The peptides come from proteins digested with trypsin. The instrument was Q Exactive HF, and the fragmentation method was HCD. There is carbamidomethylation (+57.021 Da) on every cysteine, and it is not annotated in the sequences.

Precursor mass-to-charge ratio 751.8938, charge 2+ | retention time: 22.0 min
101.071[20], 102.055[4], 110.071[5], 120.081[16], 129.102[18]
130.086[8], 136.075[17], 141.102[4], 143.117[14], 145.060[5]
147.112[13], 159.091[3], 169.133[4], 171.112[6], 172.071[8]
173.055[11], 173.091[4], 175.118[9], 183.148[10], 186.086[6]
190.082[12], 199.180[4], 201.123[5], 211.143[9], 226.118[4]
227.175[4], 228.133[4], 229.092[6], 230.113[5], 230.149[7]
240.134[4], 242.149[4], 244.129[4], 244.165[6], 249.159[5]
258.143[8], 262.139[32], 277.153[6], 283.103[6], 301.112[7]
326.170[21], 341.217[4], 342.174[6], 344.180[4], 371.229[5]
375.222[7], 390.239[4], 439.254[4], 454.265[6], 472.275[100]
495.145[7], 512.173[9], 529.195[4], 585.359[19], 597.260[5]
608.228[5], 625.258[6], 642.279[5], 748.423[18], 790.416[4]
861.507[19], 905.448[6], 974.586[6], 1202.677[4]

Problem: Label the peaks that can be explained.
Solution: y1 +K (147.112); y2 +D (262.139); y3 +L (375.222); y4 +P (472.275); y5 +L (585.359); y6 +Y (748.423); y7 +L (861.507); y8 +L (974.586); y10 +NN (1202.677); b2 +DG (173.055); b3 +Q (301.112); b5 +NN (529.195); b6 +L (642.279); y1-H2O (129.102); y1-NH3 (130.086); y2-H2O (244.129); y4-H2O (454.265); b3-H2O (283.103); b5-NH3 (512.173); b6-NH3 (625.258); a2 (145.060); internal LP-CO (183.148); internal GQ (186.086); internal LL-CO (199.180); internal LP (211.143); internal LL (227.175); internal NL (228.133); internal NN (229.092); internal LY-CO (249.159); internal LY (277.153); internal PLD (326.170); internal NLL (341.217); internal NNL (342.174); internal LLY (390.239); internal LPLD (439.254); Q immonium (101.071); Y immonium (136.075)

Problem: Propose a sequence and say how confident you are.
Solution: DGQNNLLYLPLDK - 99%